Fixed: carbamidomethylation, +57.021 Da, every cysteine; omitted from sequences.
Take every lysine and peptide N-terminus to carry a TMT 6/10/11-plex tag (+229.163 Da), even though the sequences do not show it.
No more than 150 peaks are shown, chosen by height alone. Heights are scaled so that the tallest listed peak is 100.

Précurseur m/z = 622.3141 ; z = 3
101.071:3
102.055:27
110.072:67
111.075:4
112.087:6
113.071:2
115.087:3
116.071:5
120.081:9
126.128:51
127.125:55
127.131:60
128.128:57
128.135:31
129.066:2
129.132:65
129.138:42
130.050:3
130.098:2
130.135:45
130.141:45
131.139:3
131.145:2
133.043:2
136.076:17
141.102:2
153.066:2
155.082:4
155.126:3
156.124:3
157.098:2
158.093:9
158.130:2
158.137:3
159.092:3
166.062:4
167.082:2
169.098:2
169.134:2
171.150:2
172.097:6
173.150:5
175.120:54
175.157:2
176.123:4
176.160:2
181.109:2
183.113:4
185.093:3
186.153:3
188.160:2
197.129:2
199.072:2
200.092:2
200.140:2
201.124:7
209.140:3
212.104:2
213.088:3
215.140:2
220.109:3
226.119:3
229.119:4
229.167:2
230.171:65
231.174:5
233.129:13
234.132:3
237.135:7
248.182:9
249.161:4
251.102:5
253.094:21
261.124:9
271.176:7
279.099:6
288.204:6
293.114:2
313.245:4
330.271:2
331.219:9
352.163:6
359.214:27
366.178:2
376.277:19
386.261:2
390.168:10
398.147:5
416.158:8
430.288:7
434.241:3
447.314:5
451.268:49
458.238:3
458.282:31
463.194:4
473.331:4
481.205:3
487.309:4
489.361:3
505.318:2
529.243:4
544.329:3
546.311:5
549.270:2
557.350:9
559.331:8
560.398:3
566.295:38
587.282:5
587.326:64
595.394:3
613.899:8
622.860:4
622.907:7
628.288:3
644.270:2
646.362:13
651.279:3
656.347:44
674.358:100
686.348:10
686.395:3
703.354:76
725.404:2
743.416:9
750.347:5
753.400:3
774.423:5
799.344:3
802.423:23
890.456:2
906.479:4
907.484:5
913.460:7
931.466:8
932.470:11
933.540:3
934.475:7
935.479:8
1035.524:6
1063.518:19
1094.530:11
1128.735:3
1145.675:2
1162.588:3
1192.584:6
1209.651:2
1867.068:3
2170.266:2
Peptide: EVESPYEVHDYIR
Confidence: secure
Molecular formula: C81[13C]4H126N19[15N]O27; Precursor mass error: -0.1 ppm; Explained intensity: 81%; Taxon: Homo sapiens; Residues the ladder does not order: none
Matched peaks: y1 175.12; y2 288.20; y3 451.27; y4 566.30; y5 703.35; y6 802.42; y7 931.47; y8 1094.53; b1 359.21; b2 458.28; b3 587.33; b4 674.36; b6 934.48; b7 1063.52; b8 1162.59; y1-NH3 158.09; y2-NH3 271.18; y3-NH3 434.24; y4-NH3 549.27; y7-H2O 913.46; b4-H2O 656.35; b5-H2O 753.40; a1 331.22; a2 430.29; a3 559.33; a4 646.36; a6 906.48; a7 1035.52; internal-SP-CO 157.10; internal-SP-H2O 167.08; internal-SP 185.09; internal-VE-CO 201.12; internal-VH-CO 209.14; internal-VE 229.12; internal-PY-CO 233.13; internal-VH 237.14; internal-DY-CO 251.10; internal-HD 253.09; internal-PY 261.12; internal-DY 279.10; internal-YE 293.11; internal-VHD 352.16; internal-EVH 366.18; internal-PYE 390.17; internal-HDY 416.16; internal-EVHD 481.21; internal-YEVH 529.24; E immonium 102.06; H immonium 110.07; R-NH3 immonium 112.09; Y immonium 136.08; whole tag 230.17; tag reporter 126.13; tag reporter 127.13; tag reporter 127.13; tag reporter 128.13; tag reporter 128.14; tag reporter 129.13; tag reporter 129.14; tag reporter 130.14; tag reporter 130.14; tag reporter 131.14; tag reporter 131.15; H immonium iso1 111.08; y1 iso1 176.12; whole tag iso1 231.17; internal-PY-CO iso1 234.13

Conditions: The biological material was derived from Homo sapiens. Sample details: strain: iPSC line with NKX2-1 GFP and SFTPC tdTomato reporters; material: iPSC-derived alveolar epithelial type 2 cells; genotype: doxycycline-inducible KRAS G12D in AAVS1; extract: whole proteome; tmt mix: doxycycline vs vehicle. The enzyme used for digestion was trypsin. The instrument used was Q Exactive HF-X. Processing: isotope clusters collapsed and converted to charge 1; other peaks left as measured.